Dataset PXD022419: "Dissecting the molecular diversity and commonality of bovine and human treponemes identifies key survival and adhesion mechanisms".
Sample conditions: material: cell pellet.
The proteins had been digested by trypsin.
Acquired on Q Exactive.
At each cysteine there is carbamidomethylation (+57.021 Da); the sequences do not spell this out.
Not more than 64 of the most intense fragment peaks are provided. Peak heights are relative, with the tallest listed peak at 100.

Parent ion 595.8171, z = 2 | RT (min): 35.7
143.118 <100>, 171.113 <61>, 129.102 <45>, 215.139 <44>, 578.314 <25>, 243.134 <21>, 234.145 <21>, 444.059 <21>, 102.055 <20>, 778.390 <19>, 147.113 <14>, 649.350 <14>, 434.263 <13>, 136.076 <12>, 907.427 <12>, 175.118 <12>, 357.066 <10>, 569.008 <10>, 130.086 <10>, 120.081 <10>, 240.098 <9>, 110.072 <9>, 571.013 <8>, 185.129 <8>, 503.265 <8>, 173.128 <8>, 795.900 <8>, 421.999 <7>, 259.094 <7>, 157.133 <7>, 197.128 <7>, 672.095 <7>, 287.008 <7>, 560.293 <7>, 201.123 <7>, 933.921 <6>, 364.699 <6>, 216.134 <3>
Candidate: AVLEQ[Deamidated]AGSSLSK (confidence 0.99)
Modifications: deamidation on Q5; Chemical formula: C50H87N13O20; Theoretical neutral mass: 1189.6190 Da; Error: +0.5 ppm; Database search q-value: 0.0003; Measured neutral mass: 1189.620 Da
Peak assignments: 147.11 = y1; 234.15 = y2; 434.26 = y4; 578.31 = y6; 649.35 = y7; 778.39 = y8; 907.43 = y9; 560.29 = y11(2+); 171.11 = b2; 129.10 = y1-H2O; 130.09 = y1-NH3; 216.13 = y2-H2O; 143.12 = a2; 173.13 = int SL-CO; 201.12 = int SL; 215.14 = int LE-CO; 243.13 = int LE; 259.09 = int EQ[Deamidated]; 102.06 = imm E